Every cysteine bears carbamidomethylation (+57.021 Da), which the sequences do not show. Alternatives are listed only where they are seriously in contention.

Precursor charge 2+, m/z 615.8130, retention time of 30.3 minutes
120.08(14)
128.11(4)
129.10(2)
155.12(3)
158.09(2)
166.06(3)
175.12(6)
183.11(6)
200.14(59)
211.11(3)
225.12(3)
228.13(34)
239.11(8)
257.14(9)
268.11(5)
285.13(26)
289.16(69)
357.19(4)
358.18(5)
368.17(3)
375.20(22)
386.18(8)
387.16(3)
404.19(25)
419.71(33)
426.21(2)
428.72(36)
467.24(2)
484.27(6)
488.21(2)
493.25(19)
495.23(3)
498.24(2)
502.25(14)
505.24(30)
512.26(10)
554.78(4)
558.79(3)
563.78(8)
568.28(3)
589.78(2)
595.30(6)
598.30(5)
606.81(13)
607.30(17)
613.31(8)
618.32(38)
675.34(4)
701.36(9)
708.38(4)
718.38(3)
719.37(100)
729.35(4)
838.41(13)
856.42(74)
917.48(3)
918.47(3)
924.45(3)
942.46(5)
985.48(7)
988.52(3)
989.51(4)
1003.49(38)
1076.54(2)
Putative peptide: NLFHTITN(deam)GGR (0.99)
Modifications: deamidation on N8
Calculated mass: 1229.6153 Da
Precursor mass error: -3.1 ppm
Cleavages seen: 9 of 10
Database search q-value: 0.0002
Protein match: Cytochrome c, class I (Fjoh_2538, A5FGW1)
Taxon: Flavobacterium johnsoniae
Neutral mass: 1229.611 Da
Order taken from the database: none
Ions assigned:
120.08(14) immonium F
128.11(4) n/a
129.10(2) n/a
155.12(3) n/a
158.09(2) y1-NH3
166.06(3) n/a
175.12(6) y1
183.11(6) n/a
200.14(59) a2
211.11(3) b2-NH3
225.12(3) n/a
228.13(34) b2
239.11(8) int HT
257.14(9) int FH-CO
268.11(5) n/a
285.13(26) int FH
289.16(69) y3
357.19(4) b3-H2O
358.18(5) b3-NH3
368.17(3) n/a
375.20(22) b3
386.18(8) y4-H2O
387.16(3) y4-NH3
404.19(25) y4
419.71(33) y8-H2O++
426.21(2) n/a
428.72(36) y8++
467.24(2) n/a
484.27(6) a4
488.21(2) y5-NH3
493.25(19) y9-H2O++
495.23(3) b4-NH3
498.24(2) n/a
502.25(14) y9++
505.24(30) y5
512.26(10) b4
554.78(4) n/a
558.79(3) y10++
563.78(8) n/a
568.28(3) n/a
589.78(2) n/a
595.30(6) b5-H2O
598.30(5) n/a
606.81(13) p-H2O++
607.30(17) p-NH3++
613.31(8) b5
618.32(38) y6
675.34(4) n/a
701.36(9) y7-H2O
708.38(4) b6-H2O
718.38(3) n/a
719.37(100) y7
729.35(4) n/a
838.41(13) y8-H2O
856.42(74) y8
917.48(3) n/a
918.47(3) n/a
924.45(3) b8-H2O
942.46(5) b8
985.48(7) y9-H2O
988.52(3) n/a
989.51(4) n/a
1003.49(38) y9
1076.54(2) n/a

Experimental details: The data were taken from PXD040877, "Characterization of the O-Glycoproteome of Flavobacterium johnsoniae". The sample analysed here came from Flavobacterium johnsoniae UW101. Sample details: strain: UW101; extract: SDS-PAGE gel bands, trypsin digest. The digest was prepared with trypsin. Measurements were performed with Orbitrap Fusion Lumos as the instrument.